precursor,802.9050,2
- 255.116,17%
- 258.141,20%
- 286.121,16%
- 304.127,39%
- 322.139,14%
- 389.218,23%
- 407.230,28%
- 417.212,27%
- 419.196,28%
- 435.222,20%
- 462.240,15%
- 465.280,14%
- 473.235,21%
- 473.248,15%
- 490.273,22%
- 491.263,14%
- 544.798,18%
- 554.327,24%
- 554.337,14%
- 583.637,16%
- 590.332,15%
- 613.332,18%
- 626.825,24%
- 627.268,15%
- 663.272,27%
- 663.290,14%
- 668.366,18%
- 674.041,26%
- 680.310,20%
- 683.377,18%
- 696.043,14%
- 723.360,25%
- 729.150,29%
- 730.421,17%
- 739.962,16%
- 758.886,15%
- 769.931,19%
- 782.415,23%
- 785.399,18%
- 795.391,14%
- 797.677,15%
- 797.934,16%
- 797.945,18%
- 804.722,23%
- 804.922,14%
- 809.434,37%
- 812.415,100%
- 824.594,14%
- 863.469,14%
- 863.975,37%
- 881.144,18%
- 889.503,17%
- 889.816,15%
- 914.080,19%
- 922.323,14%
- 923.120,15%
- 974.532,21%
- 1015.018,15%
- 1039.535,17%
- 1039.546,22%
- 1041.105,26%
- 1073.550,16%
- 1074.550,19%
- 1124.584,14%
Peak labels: y3 (258.141), y6 (554.327), y7 (683.377), y8 (812.415), y10 (1039.546), b3 (322.139), b4 (435.222), b6 (680.310), y8-NH3 (795.391), b3-H2O (304.127), b4-H2O (417.212), b6-NH3 (663.272), a4 (407.230), internal-SSLM (419.196)
Interpretation: FSSLMNLEEKPAPAA
Probability correct: 99%
Modified residues: none; Calculated monoisotopic mass: 1603.7916 Da; Error: +2.4 ppm; Matched intensity: 30%; Bond coverage: 8 of 14; Protein's organism: Mus musculus; Stretches of unproven order: F1-S3, K10-A12, P13-A15

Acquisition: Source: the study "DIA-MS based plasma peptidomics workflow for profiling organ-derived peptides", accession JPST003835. The sample was obtained from Mus musculus. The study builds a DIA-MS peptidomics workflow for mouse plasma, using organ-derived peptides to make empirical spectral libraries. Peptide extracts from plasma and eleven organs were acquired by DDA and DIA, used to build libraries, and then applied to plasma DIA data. Sample details: material: kidney; extract: endogenous peptide extract. Note that the peptides were measured with no protease digestion. MS/MS acquired on timsTOF HT.